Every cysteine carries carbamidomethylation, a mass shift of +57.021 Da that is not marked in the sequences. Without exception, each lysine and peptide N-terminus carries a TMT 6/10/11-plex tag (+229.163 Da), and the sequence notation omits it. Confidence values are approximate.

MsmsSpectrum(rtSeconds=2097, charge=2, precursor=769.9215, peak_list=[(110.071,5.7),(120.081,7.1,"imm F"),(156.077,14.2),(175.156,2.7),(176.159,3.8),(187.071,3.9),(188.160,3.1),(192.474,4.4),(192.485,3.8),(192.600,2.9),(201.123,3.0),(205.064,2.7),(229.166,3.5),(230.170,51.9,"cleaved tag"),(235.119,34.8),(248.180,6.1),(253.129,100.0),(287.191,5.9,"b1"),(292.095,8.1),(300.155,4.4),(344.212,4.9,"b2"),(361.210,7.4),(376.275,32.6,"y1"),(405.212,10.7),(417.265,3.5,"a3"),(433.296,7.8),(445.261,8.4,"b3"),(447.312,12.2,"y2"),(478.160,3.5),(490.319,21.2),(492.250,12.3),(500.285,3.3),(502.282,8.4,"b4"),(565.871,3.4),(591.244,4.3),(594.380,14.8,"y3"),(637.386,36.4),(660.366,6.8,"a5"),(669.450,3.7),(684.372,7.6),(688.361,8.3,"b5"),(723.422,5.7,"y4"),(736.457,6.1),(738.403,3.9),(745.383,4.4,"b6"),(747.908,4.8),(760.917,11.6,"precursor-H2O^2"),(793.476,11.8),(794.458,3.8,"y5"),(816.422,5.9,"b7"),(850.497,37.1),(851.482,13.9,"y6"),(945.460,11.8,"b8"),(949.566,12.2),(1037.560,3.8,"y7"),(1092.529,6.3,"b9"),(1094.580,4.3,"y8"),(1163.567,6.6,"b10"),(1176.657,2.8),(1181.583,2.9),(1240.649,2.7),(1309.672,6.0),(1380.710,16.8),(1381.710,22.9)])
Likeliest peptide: GGTGWGAEFAK - firm
Elemental formula: C65[13C]8H109N15[15N]2O19
Calculated mass: 1537.8295 Da
Error: -0.7 ppm
Bonds covered: 10 of 10
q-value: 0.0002
Order not shown by the fragments: none

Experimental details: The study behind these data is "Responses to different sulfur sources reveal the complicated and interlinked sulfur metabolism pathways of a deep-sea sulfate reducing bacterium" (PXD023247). This sample is of Oceanidesulfovibrio marinus origin. Recorded for this sample: run type: fraction series; strain: CS1; material: cells. The sample was digested using trypsin. Fragmentation was carried out by HCD, with Q Exactive Plus as the instrument.